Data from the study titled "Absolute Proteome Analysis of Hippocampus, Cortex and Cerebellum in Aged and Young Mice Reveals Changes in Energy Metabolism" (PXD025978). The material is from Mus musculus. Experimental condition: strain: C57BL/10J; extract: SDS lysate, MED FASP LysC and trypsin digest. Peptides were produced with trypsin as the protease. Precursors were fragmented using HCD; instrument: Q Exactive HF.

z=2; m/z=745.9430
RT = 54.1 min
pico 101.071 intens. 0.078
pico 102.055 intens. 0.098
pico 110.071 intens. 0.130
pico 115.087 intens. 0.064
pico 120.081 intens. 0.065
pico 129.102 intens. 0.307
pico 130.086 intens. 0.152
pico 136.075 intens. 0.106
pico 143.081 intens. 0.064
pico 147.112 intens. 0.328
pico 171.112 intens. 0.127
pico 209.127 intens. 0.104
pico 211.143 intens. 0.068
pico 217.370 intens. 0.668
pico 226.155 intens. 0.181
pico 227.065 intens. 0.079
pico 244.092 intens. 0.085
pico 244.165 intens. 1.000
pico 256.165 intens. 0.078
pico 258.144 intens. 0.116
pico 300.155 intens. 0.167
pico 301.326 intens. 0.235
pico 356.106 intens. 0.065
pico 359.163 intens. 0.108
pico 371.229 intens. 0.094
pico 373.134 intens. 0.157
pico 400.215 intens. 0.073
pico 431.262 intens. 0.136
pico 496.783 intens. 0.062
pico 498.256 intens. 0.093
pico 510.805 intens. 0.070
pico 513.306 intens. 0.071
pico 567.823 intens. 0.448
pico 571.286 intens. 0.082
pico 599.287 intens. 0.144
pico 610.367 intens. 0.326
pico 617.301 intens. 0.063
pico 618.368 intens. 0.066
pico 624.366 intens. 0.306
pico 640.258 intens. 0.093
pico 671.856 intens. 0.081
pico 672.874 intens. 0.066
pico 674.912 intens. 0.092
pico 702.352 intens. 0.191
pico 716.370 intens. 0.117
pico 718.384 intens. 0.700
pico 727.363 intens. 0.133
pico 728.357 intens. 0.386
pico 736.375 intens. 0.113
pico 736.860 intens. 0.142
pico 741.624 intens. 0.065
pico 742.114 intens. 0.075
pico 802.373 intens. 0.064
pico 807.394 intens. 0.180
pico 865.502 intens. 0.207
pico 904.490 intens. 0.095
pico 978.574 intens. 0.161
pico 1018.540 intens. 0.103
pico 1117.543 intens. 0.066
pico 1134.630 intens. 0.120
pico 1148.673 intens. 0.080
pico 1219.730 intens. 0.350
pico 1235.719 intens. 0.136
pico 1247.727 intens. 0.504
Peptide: AALSGLLHRTNIPK - 0.99
Modifications: none; Calculated mass: 1489.8729 Da; Precursor error: -1.0 ppm; Matched intensity: 47%; Bond coverage: 10 of 13; Source protein: Trifunctional enzyme subunit beta, mitochondrial (Hadhb, Q99JY0); Protein positions: 83-96; Taxon: Mus musculus; Measured neutral mass: 1489.871 Da; Order taken from the database: H8-T10
Ion assignments:
244.165	y2
1247.727	b12
567.823	b11++
1219.730	a12
147.112	y1
129.102	y1-H2O
624.366	b12++
865.502	y7
226.155	y2-H2O
978.574	y8
130.086	y1-NH3
1235.719	y11
110.071	immonium H
1134.630	b11
258.144	LSG internal
371.229	LSGL internal
674.912	y12++
1148.673	y10
256.165	b3
400.215	b5
513.306	b6
510.805	b10++
618.368	y11++
115.087	a2
143.081	b2